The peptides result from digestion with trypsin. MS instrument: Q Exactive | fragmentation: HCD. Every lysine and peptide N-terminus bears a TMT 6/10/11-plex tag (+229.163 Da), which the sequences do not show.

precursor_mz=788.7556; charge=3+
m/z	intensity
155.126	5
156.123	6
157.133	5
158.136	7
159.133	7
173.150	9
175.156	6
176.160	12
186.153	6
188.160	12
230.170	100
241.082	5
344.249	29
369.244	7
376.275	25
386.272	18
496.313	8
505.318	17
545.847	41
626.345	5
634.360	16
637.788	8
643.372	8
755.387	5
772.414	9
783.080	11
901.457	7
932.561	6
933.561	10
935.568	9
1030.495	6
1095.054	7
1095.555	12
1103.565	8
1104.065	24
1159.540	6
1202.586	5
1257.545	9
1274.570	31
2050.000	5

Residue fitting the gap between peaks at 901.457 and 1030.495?
The gap is 129.038, which matches glutamate (E), residue mass 129.043.

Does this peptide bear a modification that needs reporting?
Nope.

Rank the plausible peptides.
RQEEEEEDVKEEK
Conf.: confident

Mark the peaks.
[(376.275, "y1+"), (505.318, "y2+"), (634.360, "y3+"), (496.313, "y4++"), (545.847, "y5++"), (386.272, "b1+"), (643.372, "b3+"), (772.414, "b4+"), (901.457, "b5+"), (1030.495, "b6+"), (1159.540, "b7+"), (1274.570, "b8+"), (637.788, "b8++"), (626.345, "b3-NH3+"), (755.387, "b4-NH3+"), (1257.545, "b8-NH3+"), (783.080, "parent-NH3+++"), (230.170, "whole tag")]

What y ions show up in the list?
y1, y2, y3, y4 and y5.

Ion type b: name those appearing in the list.
b1, b3, b4, b5, b6, b7 and b8.